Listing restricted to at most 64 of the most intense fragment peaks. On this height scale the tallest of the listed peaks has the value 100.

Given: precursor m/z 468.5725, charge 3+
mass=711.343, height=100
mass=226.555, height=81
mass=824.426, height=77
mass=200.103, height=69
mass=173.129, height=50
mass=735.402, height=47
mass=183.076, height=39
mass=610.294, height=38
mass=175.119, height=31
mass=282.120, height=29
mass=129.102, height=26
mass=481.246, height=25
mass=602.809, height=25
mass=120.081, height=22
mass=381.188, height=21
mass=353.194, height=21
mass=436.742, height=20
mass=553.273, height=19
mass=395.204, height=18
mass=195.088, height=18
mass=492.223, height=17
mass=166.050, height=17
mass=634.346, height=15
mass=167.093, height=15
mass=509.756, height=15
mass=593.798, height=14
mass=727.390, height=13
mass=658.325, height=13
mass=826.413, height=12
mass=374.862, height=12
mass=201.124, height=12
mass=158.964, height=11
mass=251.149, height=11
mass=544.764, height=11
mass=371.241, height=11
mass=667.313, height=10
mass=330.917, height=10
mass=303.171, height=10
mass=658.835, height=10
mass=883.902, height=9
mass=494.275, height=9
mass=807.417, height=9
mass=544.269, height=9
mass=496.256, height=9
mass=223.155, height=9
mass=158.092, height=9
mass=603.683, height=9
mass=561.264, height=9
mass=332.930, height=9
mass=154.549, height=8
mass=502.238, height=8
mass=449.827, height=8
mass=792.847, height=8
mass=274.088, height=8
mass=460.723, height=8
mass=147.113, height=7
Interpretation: AQVSGHLTNTYGR (prob. 99%)
Elemental formula: C59H94N20O20
Share of listed intensity explained: 54%
Bonds covered: 10 of 12
From protein: NAD-binding protein (FOMPIDRAFT_1024125, S8E8I2)
Residues: 6-18
Cleavage: one end was not made by the enzyme
Order taken from the database: A1-Q2, Y11-G12
Matched peaks: 158.092 -> y1-17, 167.093 -> internal GH-28, 175.119 -> y1, 183.076 -> b2-17, 195.088 -> internal GH, 200.103 -> b2, 223.155 -> internal HL-28, 251.149 -> internal HL, 282.120 -> internal SGH, 381.188 -> internal VSGH, 395.204 -> y3, 481.246 -> y8^2, 496.256 -> y4, 509.756 -> y9^2, 544.269 -> y10-18^2, 544.764 -> y10-17^2, 553.273 -> y10^2, 593.798 -> y11-18^2, 602.809 -> y11^2, 610.294 -> y5, 658.325 -> y12-17^2, 711.343 -> y6, 824.426 -> y7

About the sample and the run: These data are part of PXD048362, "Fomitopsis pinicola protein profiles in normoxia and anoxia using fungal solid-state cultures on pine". Taxonomy: Fomitopsis pinicola. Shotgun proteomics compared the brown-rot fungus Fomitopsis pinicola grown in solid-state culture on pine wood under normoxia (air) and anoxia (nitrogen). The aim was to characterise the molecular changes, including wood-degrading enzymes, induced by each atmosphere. Proteins were digested with trypsin. The instrument was Orbitrap Exploris 480.